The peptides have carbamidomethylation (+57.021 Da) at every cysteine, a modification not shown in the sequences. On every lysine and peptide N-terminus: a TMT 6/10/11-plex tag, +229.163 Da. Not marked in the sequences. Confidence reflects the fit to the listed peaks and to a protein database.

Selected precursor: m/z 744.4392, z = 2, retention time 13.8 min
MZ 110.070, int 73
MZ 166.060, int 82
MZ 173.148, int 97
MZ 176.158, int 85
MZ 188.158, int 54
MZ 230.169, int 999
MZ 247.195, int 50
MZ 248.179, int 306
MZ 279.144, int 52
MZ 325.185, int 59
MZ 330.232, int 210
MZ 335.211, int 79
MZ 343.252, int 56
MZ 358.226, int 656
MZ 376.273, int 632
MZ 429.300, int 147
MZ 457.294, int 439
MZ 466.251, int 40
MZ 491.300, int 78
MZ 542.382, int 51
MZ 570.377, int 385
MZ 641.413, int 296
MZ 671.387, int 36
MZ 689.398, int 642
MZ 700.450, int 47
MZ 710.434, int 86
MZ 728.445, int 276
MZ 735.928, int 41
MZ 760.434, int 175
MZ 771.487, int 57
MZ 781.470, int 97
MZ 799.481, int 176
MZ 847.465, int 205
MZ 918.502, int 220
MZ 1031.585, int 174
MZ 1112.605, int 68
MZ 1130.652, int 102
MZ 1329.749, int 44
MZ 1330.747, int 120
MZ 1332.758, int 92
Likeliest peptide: QVLASAPTDK (confidence 99%)
Modified residues: only the fixed ones | Chemical formula: C60[13C]8H116N14[15N]2O20 | Theoretical neutral mass: 1486.8761 Da | Explained intensity: 83% | Backbone bonds with an ion: 8 of 9 | Observed mass: 1486.864 Da
Assignments: 230.169 (intact tag), 330.232 (a1), 358.226 (b1), 376.273 (y1), 429.300 (a2), 457.294 (b2), 491.300 (y2), 542.382 (a3), 570.377 (b3), 641.413 (b4), 671.387 (y4-H2O), 689.398 (y4), 700.450 (a5), 710.434 (b5-H2O), 728.445 (b5), 735.928 (parent-NH3 2+), 760.434 (y5), 771.487 (a6), 781.470 (b6-H2O), 799.481 (b6), 847.465 (y6), 918.502 (y7), 1031.585 (y8), 1112.605 (b9), 1130.652 (y9)

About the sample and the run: Cleaved with trypsin. Note that fragmentation was by HCD.